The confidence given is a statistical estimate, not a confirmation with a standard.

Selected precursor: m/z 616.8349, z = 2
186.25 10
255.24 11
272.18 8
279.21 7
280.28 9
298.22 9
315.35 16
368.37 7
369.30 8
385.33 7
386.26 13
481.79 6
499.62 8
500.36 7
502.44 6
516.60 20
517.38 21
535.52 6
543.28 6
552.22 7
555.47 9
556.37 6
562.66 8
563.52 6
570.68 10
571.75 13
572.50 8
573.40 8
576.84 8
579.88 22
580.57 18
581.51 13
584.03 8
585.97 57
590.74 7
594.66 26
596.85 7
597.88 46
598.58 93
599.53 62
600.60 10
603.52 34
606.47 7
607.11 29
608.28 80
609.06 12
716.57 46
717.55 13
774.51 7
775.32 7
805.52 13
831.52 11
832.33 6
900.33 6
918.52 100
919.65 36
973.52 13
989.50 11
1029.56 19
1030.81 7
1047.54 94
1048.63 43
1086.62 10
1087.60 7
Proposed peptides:
  [Carbamidomethyl]-KESDLSGAQIK 80%
  K[Carbamidomethyl]ESDLSGAQIK 10%
Localization is not certain.
Species: Mus musculus
Neutral mass: 1231.655 Da
Explained peaks, taking the likeliest candidate: b1 at 186.25 | b2-NH3 at 298.22 | b2 at 315.35 | b3-NH3 at 385.33 | b4-NH3 at 500.36 | y5 at 516.60 | b4 at 517.38 | y6 at 603.52 | parent-H2O^2 at 608.28 | y7 at 716.57 | b7 at 774.51 | y8 at 831.52 | y8 iso1 at 832.33 | y9 at 918.52 | y9 iso1 at 919.65 | b9 at 973.52 | y10 at 1047.54 | y10 iso1 at 1048.63 | b10 at 1086.62 | b10 iso1 at 1087.60

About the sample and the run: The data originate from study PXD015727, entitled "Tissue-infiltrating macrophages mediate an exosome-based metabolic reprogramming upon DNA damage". The sample originates from Mus musculus. Sample details: run type: fraction series; material: bone marrow-derived macrophage conditioned medium; medium: serum-free medium; time: 24 hours culture; extract: SDS-PAGE gel slices, in-gel trypsin digest. For digestion, trypsin was used. Source instrument: LTQ Orbitrap. Fragments were measured at unit resolution, so match them within 0.5 m/z.